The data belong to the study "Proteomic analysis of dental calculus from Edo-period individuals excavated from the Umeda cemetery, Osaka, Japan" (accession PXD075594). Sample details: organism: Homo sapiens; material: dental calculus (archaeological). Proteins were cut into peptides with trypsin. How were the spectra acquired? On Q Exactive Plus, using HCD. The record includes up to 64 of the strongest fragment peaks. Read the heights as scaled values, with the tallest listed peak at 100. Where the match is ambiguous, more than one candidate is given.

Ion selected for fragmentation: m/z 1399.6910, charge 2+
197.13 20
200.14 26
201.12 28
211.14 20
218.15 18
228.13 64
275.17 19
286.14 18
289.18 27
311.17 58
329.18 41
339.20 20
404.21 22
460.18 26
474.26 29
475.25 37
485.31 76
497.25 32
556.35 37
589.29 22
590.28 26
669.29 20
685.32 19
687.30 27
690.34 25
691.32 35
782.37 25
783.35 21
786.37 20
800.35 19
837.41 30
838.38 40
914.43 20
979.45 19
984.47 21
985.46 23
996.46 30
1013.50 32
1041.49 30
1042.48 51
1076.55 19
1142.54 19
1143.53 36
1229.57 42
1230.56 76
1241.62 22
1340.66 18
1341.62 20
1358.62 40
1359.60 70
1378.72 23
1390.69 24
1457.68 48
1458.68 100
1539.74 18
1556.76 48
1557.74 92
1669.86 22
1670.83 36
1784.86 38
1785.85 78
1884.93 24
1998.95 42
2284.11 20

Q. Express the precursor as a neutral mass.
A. Subtract 1.00728 from the m/z and multiply the result by 2: 2797.367 Da.

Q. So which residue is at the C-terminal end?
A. Lysine (K).

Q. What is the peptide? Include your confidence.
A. NLTWGDLDVDIVVESTGFFTDANAAK
Chance of being right: 90%
Next best: n/a

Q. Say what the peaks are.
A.
y17 iso1 1785.85
b2 228.13
b3-H2O 311.17
y14 1457.68
y15 1556.76
y19 1998.95
y12 1229.57
b3 329.18
y13 1358.62
y17 1784.86
b4-H2O 497.25
b9-H2O 996.46
y8 837.41
y10 1041.49
y5 474.26
y2-NH3 201.12
y3 289.18
b6 687.30
TWGD internal 460.18
a2 200.14
b7-H2O 782.37
y7 690.34
y6 589.29
y9 984.47
b7-NH3 783.35
b6-H2O 669.29
y11 1142.54
GDL internal 286.14
y2 218.15

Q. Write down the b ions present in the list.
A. b2, b3 and b6.

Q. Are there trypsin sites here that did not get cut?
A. Missed sites: 0.

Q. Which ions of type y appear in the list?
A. y2, y3, y5, y6, y7, y8, y9, y10, y11, y12, y13, y14, y15, y17 and y19.

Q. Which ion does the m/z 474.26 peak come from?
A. The identity of the m/z 474.26 peak is y5: the last 5 residues (ANAAK), charge 1+.